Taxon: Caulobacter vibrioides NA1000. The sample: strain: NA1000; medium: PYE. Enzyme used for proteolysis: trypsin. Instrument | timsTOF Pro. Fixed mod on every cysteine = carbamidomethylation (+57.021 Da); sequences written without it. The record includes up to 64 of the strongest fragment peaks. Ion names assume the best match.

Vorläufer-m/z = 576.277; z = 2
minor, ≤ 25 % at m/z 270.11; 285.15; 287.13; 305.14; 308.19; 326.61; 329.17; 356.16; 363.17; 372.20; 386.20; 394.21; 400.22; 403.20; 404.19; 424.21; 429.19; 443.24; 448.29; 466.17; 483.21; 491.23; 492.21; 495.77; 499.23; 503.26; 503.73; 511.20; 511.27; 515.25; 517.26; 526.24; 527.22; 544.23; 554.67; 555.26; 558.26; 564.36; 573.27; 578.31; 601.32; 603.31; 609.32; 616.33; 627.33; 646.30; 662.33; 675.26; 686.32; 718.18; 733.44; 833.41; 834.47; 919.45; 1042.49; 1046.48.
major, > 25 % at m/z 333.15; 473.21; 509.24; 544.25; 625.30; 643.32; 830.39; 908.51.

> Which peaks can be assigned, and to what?
y3 +QAS	305.14
y5 +FG	509.24
b3 +NTA	287.13
b4 +W	473.21
b5 +A	544.25
b6 +V	643.32
y5-H2O	491.23
y5-NH3	492.21
b3-NH3	270.11
b5-H2O	526.24
b5-NH3	527.22
b6-H2O	625.30
internal FGQ	333.15
internal FGQA	404.19

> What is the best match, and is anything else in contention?
NTAWAVFGQAS
Match confidence: 98%
Alternatives: none found